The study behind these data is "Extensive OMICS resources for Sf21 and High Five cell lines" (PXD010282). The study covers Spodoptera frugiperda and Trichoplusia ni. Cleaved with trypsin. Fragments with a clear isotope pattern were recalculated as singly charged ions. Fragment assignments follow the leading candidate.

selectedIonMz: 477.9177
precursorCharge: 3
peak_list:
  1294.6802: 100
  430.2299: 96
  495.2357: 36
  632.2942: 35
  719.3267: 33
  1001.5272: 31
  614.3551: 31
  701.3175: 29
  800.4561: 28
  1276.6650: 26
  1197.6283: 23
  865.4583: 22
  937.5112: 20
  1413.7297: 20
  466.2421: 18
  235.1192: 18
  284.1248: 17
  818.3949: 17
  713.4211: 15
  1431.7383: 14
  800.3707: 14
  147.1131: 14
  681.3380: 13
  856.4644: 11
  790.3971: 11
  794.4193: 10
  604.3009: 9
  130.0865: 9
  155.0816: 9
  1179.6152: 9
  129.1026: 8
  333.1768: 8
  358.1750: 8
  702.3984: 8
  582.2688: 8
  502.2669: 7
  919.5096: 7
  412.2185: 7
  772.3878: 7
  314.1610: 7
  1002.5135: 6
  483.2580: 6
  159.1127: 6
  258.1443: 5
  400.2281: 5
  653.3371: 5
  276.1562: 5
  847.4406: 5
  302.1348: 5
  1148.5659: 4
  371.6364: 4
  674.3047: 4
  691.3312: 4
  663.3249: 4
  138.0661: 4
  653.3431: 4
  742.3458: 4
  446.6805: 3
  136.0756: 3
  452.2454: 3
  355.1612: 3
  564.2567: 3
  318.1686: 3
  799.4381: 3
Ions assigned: y1 +K = 147.11, y2 +E = 276.16, y3 +G = 333.18, y4 +P = 430.23, y6 +IA = 614.36, y7 +V = 713.42, y8 +S = 800.46, y9 +H = 937.51, y11 +PY = 1197.63, y12 +P = 1294.68, b2 +HP = 235.12, b4 +PY = 495.24, b5 +H = 632.29, b6 +S = 719.33, b7 +V = 818.39, b8 2+ +I = 466.24, b9 +A = 1002.51, y1-H2O = 129.10, y1-NH3 = 130.09, y2-H2O = 258.14, y4-H2O = 412.22, y5-H2O = 483.26, y11-H2O = 1179.62, y12-H2O = 1276.67, b3-H2O = 314.16, b6-H2O = 701.32, a5 = 604.30, a6 = 691.33, a7 = 790.40, parent = 1431.74, internal PG = 155.08, internal PGE = 284.12, internal APGE = 355.16, internal PPY = 358.18, internal PPYHS = 582.27, internal PPYHSV = 681.34, immonium Y = 136.08
Rank 1: HPPYHSVIAPGEK
Confidence in the match: 99%
Also possible: -
Modified residues: none; Chemical formula: C66H98N18O18; Precursor error: +0.4 ppm; Intensity explained: 78%; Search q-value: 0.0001; Species: Trichoplusia ni; Neutral mass: 1430.731 Da; Stretches of unproven order: P3-Y4